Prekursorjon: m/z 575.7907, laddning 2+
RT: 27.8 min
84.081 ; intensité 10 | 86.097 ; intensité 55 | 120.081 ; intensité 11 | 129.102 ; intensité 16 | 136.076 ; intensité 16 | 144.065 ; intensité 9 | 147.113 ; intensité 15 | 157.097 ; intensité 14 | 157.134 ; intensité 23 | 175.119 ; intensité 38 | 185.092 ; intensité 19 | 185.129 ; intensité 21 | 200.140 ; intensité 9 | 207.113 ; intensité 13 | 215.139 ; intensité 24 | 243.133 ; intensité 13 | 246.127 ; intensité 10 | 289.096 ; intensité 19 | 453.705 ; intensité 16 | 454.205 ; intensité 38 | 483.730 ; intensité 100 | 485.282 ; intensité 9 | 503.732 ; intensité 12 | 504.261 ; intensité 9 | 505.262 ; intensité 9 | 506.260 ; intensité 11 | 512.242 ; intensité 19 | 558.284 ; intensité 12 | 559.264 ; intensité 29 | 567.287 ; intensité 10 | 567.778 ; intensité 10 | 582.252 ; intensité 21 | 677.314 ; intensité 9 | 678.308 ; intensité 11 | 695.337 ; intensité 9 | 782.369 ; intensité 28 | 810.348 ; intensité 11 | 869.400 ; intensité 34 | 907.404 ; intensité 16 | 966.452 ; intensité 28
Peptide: LAPSSLYEDR - near certain, 99%
Modified residues: none; Theoretical neutral mass: 1149.5666 Da; Precursor error: +0.2 ppm; Intensity explained: 54%; Bonds covered: 6 of 9; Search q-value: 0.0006; Source protein: NADP-dependent oxidoreductase domain-containing protein (PSYICH_LOCUS6435, A0A9P0CMC3); Position in protein: 78-87; Measured neutral mass: 1149.567 Da; Order taken from the database: L1-A2, Y7-D9
Annotated peaks: {"y8^2": 483.730, "imm. L/I": 86.097, "y1": 175.119, "y7": 869.400, "y6": 782.369, "y8": 966.452, "a2": 157.134, "b2": 185.129, "y4": 582.252, "PS internal": 185.092, "imm. Y": 136.076, "PS-28 internal": 157.097, "y5-17": 678.308, "y5": 695.337, "PSSLYE internal": 677.314}

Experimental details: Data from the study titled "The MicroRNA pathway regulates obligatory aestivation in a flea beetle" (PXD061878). Sampled organism(s): Psylliodes chrysocephalus. The sample: material: whole body, adult females (pool of 4). The sample was digested using trypsin. Acquisition: HCD on Q Exactive.